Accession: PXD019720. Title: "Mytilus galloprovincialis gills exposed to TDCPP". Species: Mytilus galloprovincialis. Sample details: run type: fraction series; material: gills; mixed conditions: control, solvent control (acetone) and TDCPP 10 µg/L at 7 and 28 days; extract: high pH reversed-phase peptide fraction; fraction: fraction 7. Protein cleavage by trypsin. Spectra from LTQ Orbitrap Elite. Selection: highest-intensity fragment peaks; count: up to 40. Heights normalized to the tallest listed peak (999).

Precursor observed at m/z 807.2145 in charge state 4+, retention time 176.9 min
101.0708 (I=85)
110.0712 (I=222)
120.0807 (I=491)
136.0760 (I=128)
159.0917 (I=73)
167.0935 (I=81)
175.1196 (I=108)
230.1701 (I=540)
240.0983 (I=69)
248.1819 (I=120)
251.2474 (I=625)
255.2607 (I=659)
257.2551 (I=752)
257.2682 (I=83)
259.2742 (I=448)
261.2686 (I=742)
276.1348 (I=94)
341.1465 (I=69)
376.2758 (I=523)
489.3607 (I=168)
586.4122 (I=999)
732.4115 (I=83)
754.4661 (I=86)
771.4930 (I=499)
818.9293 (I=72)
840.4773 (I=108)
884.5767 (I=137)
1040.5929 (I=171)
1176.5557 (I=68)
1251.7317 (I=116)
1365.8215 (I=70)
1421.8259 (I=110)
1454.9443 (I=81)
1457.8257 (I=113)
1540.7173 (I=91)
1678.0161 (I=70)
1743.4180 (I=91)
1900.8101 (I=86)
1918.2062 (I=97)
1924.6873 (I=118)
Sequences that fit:
  (+229.16)-IK(+229.16)DSTFTIGQEFQSTSLIGQPLK(+229.16), 0.90
Modifications: a TMT 6/10/11-plex tag on the N-terminus, a TMT 6/10/11-plex tag on K2 and a TMT 6/10/11-plex tag on K23
Molecular formula: C138[13C]12H244N31[15N]3O43
Calculated mass: 3224.8265 Da
Matched intensity: 39%
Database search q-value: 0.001
Source protein: Lipocalin/cytosolic fatty-acid binding domain-containing protein (MGAL_10B025853, A0A8B6GHC2)
Location: 58-80
Protein's organism: Mytilus galloprovincialis
Fragment matches:
y1	376.2758
y2	489.3607
y3	586.4122
y5	771.4930
y6	884.5767
b7	1251.7317
y5-NH3	754.4661
Imm-Q	101.0708
Imm-F	120.0807
cleaved tag	230.1701